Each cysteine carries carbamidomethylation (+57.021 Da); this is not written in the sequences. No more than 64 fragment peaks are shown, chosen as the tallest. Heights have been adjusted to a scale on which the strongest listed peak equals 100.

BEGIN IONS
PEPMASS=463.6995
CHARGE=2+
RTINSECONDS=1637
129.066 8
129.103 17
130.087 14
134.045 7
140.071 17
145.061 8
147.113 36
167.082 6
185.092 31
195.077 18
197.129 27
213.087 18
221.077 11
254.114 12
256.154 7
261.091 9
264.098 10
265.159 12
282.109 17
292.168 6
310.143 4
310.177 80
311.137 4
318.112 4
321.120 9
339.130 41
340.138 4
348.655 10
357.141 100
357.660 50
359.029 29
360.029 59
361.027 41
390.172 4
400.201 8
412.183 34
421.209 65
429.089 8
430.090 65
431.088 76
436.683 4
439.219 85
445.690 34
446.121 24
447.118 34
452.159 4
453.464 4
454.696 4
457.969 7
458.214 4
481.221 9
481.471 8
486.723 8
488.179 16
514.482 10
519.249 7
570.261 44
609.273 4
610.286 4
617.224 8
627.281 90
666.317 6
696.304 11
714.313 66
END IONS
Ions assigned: 147.113 y1 +K; 310.177 y2 +Y; 439.219 y3 +E; 570.261 y4 +M; 627.281 y5 +G; 714.313 y6 +S; 357.660 y6++; 213.087 b2 +[Gln->pyro-Glu]-QT; 357.141 b4 +SG; 488.179 b5 +M; 617.224 b6 +E; 129.103 y1-H2O; 130.087 y1-NH3; 292.168 y2-H2O; 421.209 y3-H2O; 609.273 y5-H2O; 696.304 y6-H2O; 348.655 y6-H2O++; 195.077 b2-H2O; 282.109 b3-H2O; 339.130 b4-H2O; 185.092 a2; 454.696 parent-H2O++; 145.061 SG internal; 261.091 ME internal; 318.112 GME internal
Matches:
#1 [Gln->pyro-Glu]-QTSGMEYK: 0.99
PTMs: cyclisation to pyroglutamate on the N-terminus; Molecular formula: C39H59N9O15S; Calculated monoisotopic mass: 925.3851 Da; Bonds covered: 6 of 7; Organism: Homo sapiens; Precursor neutral mass: 925.384 Da; Stretches of unproven order: Q1-T2

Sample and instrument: Source species: Homo sapiens. Protease: trypsin. Fragmentation was carried out by HCD.